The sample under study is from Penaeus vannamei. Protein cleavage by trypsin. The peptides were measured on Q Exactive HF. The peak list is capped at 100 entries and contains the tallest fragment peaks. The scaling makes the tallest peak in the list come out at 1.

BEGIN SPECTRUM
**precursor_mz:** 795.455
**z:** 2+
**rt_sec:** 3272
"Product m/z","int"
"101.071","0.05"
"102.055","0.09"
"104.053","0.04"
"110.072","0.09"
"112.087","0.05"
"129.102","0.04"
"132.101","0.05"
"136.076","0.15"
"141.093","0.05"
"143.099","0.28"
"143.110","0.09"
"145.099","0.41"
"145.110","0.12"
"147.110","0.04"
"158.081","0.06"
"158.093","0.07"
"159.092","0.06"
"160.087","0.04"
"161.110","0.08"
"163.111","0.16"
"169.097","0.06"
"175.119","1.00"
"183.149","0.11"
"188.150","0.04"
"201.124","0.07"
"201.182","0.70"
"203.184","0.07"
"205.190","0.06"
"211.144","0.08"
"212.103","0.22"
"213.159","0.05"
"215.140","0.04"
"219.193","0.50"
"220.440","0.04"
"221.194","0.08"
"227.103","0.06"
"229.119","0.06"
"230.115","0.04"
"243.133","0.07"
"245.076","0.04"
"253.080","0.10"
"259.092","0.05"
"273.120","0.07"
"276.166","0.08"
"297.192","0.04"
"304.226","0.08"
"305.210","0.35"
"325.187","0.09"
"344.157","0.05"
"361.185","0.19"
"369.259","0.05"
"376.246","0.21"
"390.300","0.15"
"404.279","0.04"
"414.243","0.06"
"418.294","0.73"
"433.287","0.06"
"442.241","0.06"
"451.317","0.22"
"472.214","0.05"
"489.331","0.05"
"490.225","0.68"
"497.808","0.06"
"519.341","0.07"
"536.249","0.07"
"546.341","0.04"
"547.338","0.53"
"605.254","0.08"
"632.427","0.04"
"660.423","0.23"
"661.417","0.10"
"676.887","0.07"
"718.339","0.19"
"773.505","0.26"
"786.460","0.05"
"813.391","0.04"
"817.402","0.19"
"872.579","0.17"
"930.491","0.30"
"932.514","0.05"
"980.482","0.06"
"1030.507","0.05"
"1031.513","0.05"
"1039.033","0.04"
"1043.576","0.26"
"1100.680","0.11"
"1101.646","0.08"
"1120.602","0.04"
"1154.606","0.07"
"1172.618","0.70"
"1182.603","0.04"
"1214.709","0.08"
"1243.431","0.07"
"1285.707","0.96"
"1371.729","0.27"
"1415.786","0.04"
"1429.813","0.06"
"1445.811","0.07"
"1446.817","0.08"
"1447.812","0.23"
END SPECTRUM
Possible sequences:
* [iTRAQ8plex]-IEILVLDEADR	very high
Modifications: an iTRAQ 8-plex tag on the N-terminus
Monoisotopic mass: 1588.8979 Da
Matched intensity: 46%
From protein: RNA helicase (C7M84_001591, A0A423TT97)
Residues: 370-380
Species: Penaeus vannamei
Order not shown by the fragments: A9-D10
Assigned peaks: 102.055 -> E immonium; 112.087 -> R-NH3 immonium; 158.093 -> y1-NH3; 175.119 -> y1; 201.124 -> int LD-CO; 213.159 -> int LV; 215.140 -> int EI-CO; 229.119 -> int LD; 243.133 -> int EI; 245.076 -> int DE; 273.120 -> y2-NH3; 344.157 -> y3-NH3; 361.185 -> y3; 390.300 -> a1; 418.294 -> b1; 472.214 -> y4-H2O; 490.225 -> y4; 519.341 -> a2; 547.338 -> b2; 605.254 -> y5; 632.427 -> a3; 660.423 -> b3; 718.339 -> y6; 773.505 -> b4; 786.460 -> precursor-H2O++; 817.402 -> y7; 872.579 -> b5; 930.491 -> y8; 1043.576 -> y9; 1100.680 -> b7; 1154.606 -> y10-H2O; 1172.618 -> y10; 1415.786 -> b10